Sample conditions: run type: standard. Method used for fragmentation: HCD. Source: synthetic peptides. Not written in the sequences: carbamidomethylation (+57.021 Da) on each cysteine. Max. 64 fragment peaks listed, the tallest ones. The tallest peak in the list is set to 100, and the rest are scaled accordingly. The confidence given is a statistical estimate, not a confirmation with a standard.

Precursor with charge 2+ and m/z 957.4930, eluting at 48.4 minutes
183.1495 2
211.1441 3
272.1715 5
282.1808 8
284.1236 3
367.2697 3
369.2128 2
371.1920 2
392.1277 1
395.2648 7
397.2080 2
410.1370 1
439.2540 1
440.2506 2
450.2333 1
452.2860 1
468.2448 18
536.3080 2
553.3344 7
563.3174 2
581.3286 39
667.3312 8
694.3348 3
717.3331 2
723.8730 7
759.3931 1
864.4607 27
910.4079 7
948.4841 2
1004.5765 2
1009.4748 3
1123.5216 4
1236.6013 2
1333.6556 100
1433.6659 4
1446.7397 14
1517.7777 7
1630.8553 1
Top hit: GEPLALPLNVSEYCVPR, probability 0.99
Mods: only the fixed ones
Molecular formula: C85H136N22O26S
Calculated monoisotopic mass: 1912.9717 Da
Error: -0.1 ppm
Explained intensity: 94%
Backbone bonds with an ion: 11 of 16
Order taken from the database: G1-E2, S11-E12, Y13-V15, P16-R17
Peaks accounted for: 272.1715 -> y(2), 694.3348 -> y(5), 910.4079 -> y(7), 1009.4748 -> y(8), 1123.5216 -> y(9), 1236.6013 -> y(10), 1333.6556 -> y(11), 667.3312 -> y(11)(2+), 1446.7397 -> y(12), 723.8730 -> y(12)(2+), 1517.7777 -> y(13), 759.3931 -> y(13)(2+), 1630.8553 -> y(14), 864.4607 -> y(15)(2+), 284.1236 -> b(3), 397.2080 -> b(4), 468.2448 -> b(5), 581.3286 -> b(6), 1004.5765 -> b(10), 450.2333 -> b(5)-H2O, 563.3174 -> b(6)-H2O, 369.2128 -> a(4), 440.2506 -> a(5), 553.3344 -> a(6), 948.4841 -> precursor-H2O(2+), 183.1495 -> PL-CO internal, 211.1441 -> PL internal, 282.1808 -> PLA internal, 395.2648 -> PLAL internal